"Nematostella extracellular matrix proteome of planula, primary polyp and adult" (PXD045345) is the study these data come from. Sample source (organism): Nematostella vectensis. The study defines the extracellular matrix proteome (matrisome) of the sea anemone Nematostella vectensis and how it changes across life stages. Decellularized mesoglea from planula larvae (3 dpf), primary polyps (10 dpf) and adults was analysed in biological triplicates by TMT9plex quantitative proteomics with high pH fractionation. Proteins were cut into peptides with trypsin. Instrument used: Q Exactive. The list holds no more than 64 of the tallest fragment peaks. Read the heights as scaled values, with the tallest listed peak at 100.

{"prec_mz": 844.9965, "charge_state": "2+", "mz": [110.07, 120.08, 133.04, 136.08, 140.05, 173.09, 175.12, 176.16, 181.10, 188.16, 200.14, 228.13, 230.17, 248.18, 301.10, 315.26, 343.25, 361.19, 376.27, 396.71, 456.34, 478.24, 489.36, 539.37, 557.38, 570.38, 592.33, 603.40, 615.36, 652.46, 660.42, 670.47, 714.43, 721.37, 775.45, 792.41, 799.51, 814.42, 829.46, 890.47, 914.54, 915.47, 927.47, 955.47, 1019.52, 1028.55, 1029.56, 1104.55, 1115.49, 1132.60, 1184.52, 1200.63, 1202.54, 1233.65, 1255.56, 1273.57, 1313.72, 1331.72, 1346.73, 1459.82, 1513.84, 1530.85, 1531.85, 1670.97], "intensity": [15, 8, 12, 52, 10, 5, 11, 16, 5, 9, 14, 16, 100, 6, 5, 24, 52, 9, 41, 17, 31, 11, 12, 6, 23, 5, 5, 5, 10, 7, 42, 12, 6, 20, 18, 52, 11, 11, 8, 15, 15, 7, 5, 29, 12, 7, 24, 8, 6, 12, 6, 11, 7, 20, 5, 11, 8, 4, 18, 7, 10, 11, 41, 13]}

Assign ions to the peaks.
376.27: y1; 489.36: y2; 603.40: y3; 660.42: y4; 775.45: y5; 890.47: y6; 1019.52: y7; 1132.60: y8; 1233.65: y9; 1346.73: y10; 343.25: b1; 456.34: b2; 557.38: b3; 670.47: b4; 799.51: b5; 914.54: b6; 1029.56: b7; 1200.63: b9; 1313.72: b10; 539.37: b3-18; 652.46: b4-18; 315.26: a1; 200.14: NL-28 internal; 228.13: NL internal; 230.17: tag ion

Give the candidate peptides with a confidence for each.
[+229.1629]-LLTLEDDGNLK[+229.1629]
ID confidence: almost certain, 99%

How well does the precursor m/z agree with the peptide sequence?
We calculate m/z 844.9954, so the error is +1.3 ppm.

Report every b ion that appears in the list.
b1, b2, b3, b4, b5, b6, b7, b9 and b10.

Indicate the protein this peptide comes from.
Pleckstrin homology domain-containing family F member 2 (NEMVEDRAFT_v1g229912, A7SCW3), residues 89 to 99.